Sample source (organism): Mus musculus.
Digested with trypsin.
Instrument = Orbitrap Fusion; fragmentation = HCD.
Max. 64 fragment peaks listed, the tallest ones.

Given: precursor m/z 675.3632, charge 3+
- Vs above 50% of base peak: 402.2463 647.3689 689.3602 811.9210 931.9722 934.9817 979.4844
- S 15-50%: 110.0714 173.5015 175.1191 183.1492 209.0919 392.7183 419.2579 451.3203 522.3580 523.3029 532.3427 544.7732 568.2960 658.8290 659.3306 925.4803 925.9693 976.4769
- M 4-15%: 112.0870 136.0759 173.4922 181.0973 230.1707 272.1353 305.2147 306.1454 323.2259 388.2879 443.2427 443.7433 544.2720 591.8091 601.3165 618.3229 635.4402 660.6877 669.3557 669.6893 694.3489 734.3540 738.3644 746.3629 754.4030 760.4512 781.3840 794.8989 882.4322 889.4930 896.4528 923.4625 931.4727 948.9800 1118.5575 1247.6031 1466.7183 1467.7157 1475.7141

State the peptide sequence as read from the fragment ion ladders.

Precursor neutral mass is 2023.068 Da (m/z 675.3632, charge state 3+).

Here is the y series, read from the C-terminus and starting from water plus a proton (19.018):
y1 175.1191: +156.1013 = R
y3 402.2463: +227.1272 = a mass that would fit A + R, or L/I + N, or Q + V
y5 618.3229: +216.0766 = a mass that would fit D + T, or E + S
y6 781.3840: +163.0611 = Y
y7 882.4322: +101.0482 = T
y8 979.4844: +97.0522 = P
Spacing between the final y ion and MH+: 1044.59 = a gap that this step does not resolve

b series (read from the N-terminus; start 1.007, a proton):
b1 419.2579: +418.2506 = N with the terminal +304.21
b2 532.3427: +113.0848 = L/I
b3 647.3689: +115.0262 = D
b4 760.4512: +113.0823 = L/I
b5 889.4930: +129.0418 = E

Given the precursor mass, the b ion at 889.4930 and the y ion at 979.4844 break bonds that are 156.10 apart: R

These singly charged ions give only part of the sequence: (tmtpro)-NLDLERPTY[216.0766][227.1272]R. Each L may be isoleucine.

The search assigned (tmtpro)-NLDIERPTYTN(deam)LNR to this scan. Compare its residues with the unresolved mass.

216.0766: TN(deam), 216.075 by calculation
227.1272: LN, 227.127 by calculation
Whole peptide: calculated 2023.066 Da, measured 2023.068.

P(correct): 0.99
Peak identities: 112.0870 = immonium R-NH3, 136.0759 = immonium Y, 175.1191 = y1, 272.1353 = y2-NH3, 305.2147 = tag ion, 402.2463 = y3, 419.2579 = b1, 523.3029 = b6²⁺, 532.3427 = b2, 568.2960 = y9²⁺, 618.3229 = y5, 647.3689 = b3, 669.3557 = precursor-H2O³⁺, 669.6893 = precursor-NH3³⁺, 689.3602 = y11²⁺, 738.3644 = y12-NH3²⁺, 754.4030 = b10²⁺, 760.4512 = b4, 781.3840 = y6, 794.8989 = y13-NH3²⁺, 811.9210 = b11²⁺, 882.4322 = y7, 889.4930 = b5, 925.4803 = b13²⁺, 979.4844 = y8, 1118.5575 = y9-NH3, 1247.6031 = y10-NH3, 1475.7141 = y12-NH3